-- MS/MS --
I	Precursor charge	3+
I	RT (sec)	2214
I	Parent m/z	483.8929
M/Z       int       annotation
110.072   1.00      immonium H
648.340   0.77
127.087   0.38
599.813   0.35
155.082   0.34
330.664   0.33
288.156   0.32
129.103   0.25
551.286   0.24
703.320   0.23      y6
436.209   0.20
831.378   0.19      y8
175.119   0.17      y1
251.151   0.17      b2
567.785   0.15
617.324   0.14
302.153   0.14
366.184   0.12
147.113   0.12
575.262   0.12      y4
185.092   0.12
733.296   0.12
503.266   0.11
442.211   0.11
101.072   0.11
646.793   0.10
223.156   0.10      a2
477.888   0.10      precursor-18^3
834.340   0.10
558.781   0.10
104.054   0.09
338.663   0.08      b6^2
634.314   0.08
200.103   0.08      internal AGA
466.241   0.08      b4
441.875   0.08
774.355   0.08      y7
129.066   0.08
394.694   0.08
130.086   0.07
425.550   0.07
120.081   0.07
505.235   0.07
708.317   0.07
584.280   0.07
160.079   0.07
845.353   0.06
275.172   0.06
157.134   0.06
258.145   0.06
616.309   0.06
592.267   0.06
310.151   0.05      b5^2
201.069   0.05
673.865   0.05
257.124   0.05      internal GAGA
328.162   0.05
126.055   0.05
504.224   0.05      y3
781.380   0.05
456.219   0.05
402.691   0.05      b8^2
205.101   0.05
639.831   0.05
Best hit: HLNTH(ox)GAGAATC(nem)R
Reliability: strong
Other contenders: none
Calculated monoisotopic mass: 1448.6579 Da
Explained intensity: 29%
Bond coverage: 9 of 12
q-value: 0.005
Observed mass: 1448.657 Da

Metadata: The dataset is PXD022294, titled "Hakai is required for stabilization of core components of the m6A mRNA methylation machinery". Sample source (organism): Drosophila melanogaster. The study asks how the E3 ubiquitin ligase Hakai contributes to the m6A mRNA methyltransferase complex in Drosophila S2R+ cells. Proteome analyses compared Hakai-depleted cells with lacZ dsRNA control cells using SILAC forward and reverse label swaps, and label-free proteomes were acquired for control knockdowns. Sample conditions: strain: S2R+; material: cells; genotype: control knockdown (lacZ dsRNA). Cleaved with trypsin. Acquired on Q Exactive Plus with HCD.